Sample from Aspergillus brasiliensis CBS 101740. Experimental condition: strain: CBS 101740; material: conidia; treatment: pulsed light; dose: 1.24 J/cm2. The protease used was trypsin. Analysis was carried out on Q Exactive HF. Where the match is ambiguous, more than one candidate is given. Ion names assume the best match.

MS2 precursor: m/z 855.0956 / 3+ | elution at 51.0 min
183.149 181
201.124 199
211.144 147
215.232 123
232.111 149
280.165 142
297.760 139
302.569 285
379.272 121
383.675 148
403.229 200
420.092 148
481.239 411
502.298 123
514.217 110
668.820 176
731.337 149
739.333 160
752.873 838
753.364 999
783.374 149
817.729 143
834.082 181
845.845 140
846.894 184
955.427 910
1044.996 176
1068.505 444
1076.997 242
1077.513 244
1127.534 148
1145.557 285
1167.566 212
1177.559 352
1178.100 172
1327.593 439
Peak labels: y3 +LDR (403.229) | y6 +QHD (783.374) | y8 +GD (955.427) | y9 +L (1068.505) | y10 +V (1167.566) | y11 +C(+57.02) (1327.593) | y18^2 (1076.997) | b2 +LP (211.144) | y6-17^2 (383.675) | a2 (183.149)
Assignment: LPTVPRPNM(+15.99)TIC(+57.02)VLGDQHDLDR
Match confidence: 0.90
Formula: C108H179N33O35S2
Calculated mass: 2562.2683 Da
Precursor mass error: -1.3 ppm
Backbone bonds with an ion: 8 of 21
Protein match: FAD/NAD(P)-binding domain-containing protein (ASPBRDRAFT_122481, A0A1L9UQ54)
Stretches of unproven order: L1-P2, T3-V4, P5-I11, G15-D16, Q17-D19, L20-R22